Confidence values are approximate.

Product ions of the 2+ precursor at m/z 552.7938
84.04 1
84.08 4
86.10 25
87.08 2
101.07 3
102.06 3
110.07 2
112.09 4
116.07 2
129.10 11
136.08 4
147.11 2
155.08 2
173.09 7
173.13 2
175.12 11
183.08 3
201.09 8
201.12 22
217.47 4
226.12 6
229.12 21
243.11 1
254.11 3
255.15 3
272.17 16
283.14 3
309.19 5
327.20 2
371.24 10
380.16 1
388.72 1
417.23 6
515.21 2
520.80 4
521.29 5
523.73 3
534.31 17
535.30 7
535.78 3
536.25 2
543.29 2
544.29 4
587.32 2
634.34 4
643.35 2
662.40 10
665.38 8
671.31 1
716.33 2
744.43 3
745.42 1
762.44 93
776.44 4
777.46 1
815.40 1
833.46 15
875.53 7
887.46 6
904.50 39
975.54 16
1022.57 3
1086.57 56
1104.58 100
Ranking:
1) EAAGNKYVPR: 99%
Monoisotopic mass: 1103.5724 Da | Backbone bonds with an ion: 9 of 9 | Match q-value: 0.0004 | Protein match: Tubulin beta-2A chain (TUBB2A, Q13885) | Protein positions: 53-62 | Protein's organism: Homo sapiens | Measured neutral mass: 1103.573 Da | Residues whose order the peaks leave open: none
Annotation: 175.12 y1, 272.17 y2, 371.24 y3, 534.31 y4, 662.40 y5, 776.44 y6, 388.72 y6++, 833.46 y7, 417.23 y7++, 904.50 y8, 975.54 y9, 201.09 b2, 255.15 y2-NH3, 887.46 y8-NH3, 183.08 b2-H2O, 254.11 b3-H2O, 716.33 b7-H2O, 815.40 b8-H2O, 102.06 a1, 173.09 a2, 1104.58 prec, 243.11 internal-AGN, 84.04 imm E-H2O, 84.08 imm K-NH3, 112.09 imm R-NH3, 136.08 imm Y

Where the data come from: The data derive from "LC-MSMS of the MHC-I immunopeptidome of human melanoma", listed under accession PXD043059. Origin (species): Homo sapiens. The sample: extract: MHC class I immunoprecipitated peptides. Digestion enzyme: none used. Measurements were performed with orbitrap as the instrument.